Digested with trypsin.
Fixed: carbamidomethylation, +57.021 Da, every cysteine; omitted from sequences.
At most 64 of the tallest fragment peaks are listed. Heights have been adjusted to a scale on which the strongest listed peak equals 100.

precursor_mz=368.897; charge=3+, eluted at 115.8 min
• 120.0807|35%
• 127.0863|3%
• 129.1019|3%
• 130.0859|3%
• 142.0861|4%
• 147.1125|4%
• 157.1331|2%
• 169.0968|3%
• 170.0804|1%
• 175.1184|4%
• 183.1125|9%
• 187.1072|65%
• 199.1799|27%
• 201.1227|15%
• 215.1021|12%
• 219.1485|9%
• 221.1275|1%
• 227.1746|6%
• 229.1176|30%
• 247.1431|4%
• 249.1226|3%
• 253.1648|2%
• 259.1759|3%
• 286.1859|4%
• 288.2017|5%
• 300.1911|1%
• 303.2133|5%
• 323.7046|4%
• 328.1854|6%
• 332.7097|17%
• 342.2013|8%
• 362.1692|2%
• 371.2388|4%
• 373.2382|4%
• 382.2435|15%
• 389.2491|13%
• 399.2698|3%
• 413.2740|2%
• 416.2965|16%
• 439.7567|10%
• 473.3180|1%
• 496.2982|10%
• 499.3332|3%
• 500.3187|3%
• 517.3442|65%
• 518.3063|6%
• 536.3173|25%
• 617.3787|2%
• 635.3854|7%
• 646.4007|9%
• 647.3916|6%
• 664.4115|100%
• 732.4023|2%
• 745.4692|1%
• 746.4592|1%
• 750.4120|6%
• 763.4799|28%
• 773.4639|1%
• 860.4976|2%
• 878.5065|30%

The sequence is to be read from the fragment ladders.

With a charge of 3+, the precursor at m/z 368.897 amounts to 1103.669 Da as a neutral molecule.

y series, C-terminal residue first, counted from water plus a proton (19.018):
y1 147.1125: +128.0947 = K
y2 303.2133: +156.1008 = R
y3 416.2965: +113.0832 = L/I
y4 517.3442: +101.0477 = T
y5 664.4115: +147.0673 = F
y6 763.4799: +99.0684 = V
y7 878.5065: +115.0266 = D
Beyond the last y ion, up to the whole peptide (MH+): 226.17 = tentatively L/I + L/I

With a proton (1.007) as the starting point, the b ladder from the N-terminus reads:
b2 227.1746: +226.1673 = tentatively L/I + L/I
b3 342.2013: +115.0267 = D

The steps fix [226.1673 Da]DVFTLRK, where a mass stands for residues that they leave open. Mass does not tell L from I, so L stands for either.

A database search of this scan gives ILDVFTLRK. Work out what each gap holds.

Gap 226.1673 -> IL (226.168)
The whole peptide comes to 1103.670 Da, against 1103.669 measured.

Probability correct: 0.99
Fragment matches:
- y(1)+, 147.11
- y(2)+, 303.21
- y(3)+, 416.30
- y(4)+, 517.34
- y(4)++, 259.18
- y(5)+, 664.41
- y(5)++, 332.71
- y(6)+, 763.48
- y(6)++, 382.24
- y(7)+, 878.51
- y(7)++, 439.76
- y(8)++, 496.30
- b(2)+, 227.17
- b(3)+, 342.20
- y(1)-H2O+, 129.10
- y(1)-NH3+, 130.09
- y(2)-NH3+, 286.19
- y(3)-NH3+, 399.27
- y(4)-H2O+, 499.33
- y(4)-NH3+, 500.32
- y(5)-H2O+, 646.40
- y(5)-NH3+, 647.39
- y(5)-H2O++, 323.70
- y(6)-H2O+, 745.47
- y(6)-NH3+, 746.46
- y(6)-H2O++, 373.24
- y(7)-H2O+, 860.50
- a(2)+, 199.18
- internal DV-CO, 187.11
- internal LD-CO, 201.12
- internal DV, 215.10
- internal VF-CO, 219.15
- internal FT-CO, 221.13
- internal LD, 229.12
- internal VF, 247.14
- internal FT, 249.12
- internal LDV, 328.19
- internal DVF, 362.17
- internal TLR, 371.24
- internal FTLR, 518.31
- imm F, 120.08